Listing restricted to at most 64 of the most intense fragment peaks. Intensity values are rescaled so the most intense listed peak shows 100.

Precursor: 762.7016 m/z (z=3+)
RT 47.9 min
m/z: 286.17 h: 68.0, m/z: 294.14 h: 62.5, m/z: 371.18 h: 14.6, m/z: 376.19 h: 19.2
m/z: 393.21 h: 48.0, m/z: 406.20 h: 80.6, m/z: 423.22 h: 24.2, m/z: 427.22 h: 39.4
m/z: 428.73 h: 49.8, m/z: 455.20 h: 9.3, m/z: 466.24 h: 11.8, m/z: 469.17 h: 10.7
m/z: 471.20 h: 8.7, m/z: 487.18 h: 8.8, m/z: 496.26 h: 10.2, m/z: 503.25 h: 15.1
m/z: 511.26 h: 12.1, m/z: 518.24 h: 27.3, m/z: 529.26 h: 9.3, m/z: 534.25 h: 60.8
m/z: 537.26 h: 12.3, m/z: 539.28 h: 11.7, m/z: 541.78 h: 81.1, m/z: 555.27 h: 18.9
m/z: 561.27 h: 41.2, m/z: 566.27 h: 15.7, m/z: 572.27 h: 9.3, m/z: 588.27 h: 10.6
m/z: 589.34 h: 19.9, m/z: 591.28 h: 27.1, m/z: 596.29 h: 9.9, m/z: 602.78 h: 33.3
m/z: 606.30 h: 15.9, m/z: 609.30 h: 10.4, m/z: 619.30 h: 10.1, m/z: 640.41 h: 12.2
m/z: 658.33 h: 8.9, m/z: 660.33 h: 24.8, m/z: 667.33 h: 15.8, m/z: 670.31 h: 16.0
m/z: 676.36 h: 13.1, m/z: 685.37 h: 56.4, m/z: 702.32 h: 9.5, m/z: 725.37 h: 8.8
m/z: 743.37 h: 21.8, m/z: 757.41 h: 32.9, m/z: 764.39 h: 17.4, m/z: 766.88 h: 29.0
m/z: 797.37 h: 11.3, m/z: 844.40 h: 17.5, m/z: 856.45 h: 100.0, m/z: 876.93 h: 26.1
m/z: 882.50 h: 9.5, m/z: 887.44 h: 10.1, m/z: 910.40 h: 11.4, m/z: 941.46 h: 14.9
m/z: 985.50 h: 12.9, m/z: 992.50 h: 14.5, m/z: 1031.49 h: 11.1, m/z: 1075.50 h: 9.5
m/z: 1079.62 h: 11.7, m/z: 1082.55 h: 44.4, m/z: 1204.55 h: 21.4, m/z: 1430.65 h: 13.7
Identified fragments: 856.45 y7, 541.78 y9²⁺, 406.20 b3, 534.25 b4, 428.73 y7²⁺, 1082.55 y9, 561.27 y4, 602.78 b11²⁺, 591.28 b5, 876.93 y16²⁺, 660.33 y5, 1204.55 b11, 606.30 y10²⁺, 1430.65 b13, 985.50 y8, 1075.50 b10, 529.26 b10-H2O²⁺
Match: YLEQGGDPSKEPEPVVHYEI
Conf.: very likely, 90%
Modified residues: none; Explained intensity: 43%; Bond coverage: 9 of 19; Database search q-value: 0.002; Source protein: NADH dehydrogenase [ubiquinone] 1 beta subcomplex subunit 8 (Cadr_000009437, A0A5N4DKV3); Species: Camelus dromedarius; Observed mass: 2285.083 Da

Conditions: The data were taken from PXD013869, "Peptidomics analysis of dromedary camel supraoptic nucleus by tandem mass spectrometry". Species: Camelus dromedarius. The sample: run type: fraction series; material: supraoptic nucleus; setting: winter; extract: aqueous 2,5-dihydroxybenzoic acid extract, C18 HPLC fraction. Digestion protocol: none (no protease). Source instrument: impact HD.